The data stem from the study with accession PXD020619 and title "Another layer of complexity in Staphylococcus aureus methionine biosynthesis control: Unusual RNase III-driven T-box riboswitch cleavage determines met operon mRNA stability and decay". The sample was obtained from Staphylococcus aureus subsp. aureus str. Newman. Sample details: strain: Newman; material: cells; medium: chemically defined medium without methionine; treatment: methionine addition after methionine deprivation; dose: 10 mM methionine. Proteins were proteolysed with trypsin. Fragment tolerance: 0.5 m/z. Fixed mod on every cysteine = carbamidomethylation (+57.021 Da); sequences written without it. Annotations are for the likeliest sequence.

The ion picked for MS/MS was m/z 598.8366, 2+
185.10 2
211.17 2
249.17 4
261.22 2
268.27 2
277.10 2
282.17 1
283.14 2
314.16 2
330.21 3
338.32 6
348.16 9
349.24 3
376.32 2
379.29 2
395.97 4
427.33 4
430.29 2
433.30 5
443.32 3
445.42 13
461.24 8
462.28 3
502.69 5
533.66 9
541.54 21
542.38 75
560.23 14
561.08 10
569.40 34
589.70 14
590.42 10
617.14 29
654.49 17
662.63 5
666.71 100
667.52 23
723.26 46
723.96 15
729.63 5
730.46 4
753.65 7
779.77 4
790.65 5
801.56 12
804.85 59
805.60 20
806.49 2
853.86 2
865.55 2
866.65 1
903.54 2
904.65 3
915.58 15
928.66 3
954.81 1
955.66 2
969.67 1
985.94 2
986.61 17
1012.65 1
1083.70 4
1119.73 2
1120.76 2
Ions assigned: 185.10 (y1 +R[+10.0083]) | 427.33 (y3 +LE) | 541.54 (y4 +N) | 654.49 (y5 +L) | 801.56 (y6 +F) | 915.58 (y7 +N) | 986.61 (y8 +A) | 1083.70 (y9 +P) | 542.38 (y9^2) | 1012.65 (b9) | 379.29 (b4-NH3) | 865.55 (b8-H2O) | 589.70 (precursor-H2O^2)
Best match: LPANFLNLER[+10.0083]
Confidence: 0.99
Modified residues: a heavy SILAC label on R10
Theoretical neutral mass: 1195.6589 Da
Error: -0.2 ppm
Cleavages seen: 8 of 9
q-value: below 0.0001
Neutral mass: 1195.659 Da
Stretches of unproven order: L8-E9